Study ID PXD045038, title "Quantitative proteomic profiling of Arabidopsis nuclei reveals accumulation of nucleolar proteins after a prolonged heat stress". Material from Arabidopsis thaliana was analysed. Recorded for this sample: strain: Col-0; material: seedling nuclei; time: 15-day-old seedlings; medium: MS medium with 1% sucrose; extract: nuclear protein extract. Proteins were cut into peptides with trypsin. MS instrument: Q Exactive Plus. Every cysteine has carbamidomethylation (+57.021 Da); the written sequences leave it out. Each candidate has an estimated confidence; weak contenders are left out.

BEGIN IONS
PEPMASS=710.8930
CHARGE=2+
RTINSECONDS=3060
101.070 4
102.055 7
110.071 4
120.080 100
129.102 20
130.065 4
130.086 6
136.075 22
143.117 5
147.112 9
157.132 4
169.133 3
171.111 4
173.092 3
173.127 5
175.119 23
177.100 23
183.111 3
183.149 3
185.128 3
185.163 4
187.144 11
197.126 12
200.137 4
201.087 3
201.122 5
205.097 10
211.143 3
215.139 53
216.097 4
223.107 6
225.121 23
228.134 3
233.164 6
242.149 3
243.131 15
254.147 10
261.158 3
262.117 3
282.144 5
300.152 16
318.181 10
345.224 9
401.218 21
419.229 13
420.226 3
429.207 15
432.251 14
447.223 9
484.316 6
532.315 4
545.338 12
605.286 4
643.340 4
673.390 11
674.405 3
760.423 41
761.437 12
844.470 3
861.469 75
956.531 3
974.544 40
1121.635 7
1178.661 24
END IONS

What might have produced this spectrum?
ELGFLTSQLSGLR
Conf.: very high
Alternative assignments: none close

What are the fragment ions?
y1 at 175.119, y3 at 345.224, y4 at 432.251, y5 at 545.338, y6 at 673.390, y7 at 760.423, y8 at 861.469, y9 at 974.544, y10 at 1121.635, y11 at 1178.661, b2 at 243.131, b3 at 300.152, b4 at 447.223, y9-H2O at 956.531, b2-H2O at 225.121, b3-H2O at 282.144, b4-H2O at 429.207, b6-H2O at 643.340, a1 at 102.055, a2 at 215.139, internal LG-CO at 143.117, internal LG at 171.111, internal LS-CO at 173.127, internal GF-CO at 177.100, internal LS-H2O at 183.111, internal LS at 201.122, internal GF at 205.097, internal SQ at 216.097, internal FL-CO at 233.164, internal QL at 242.149, internal FL at 261.158, internal LGF at 318.181, imm Q at 101.070, imm F at 120.080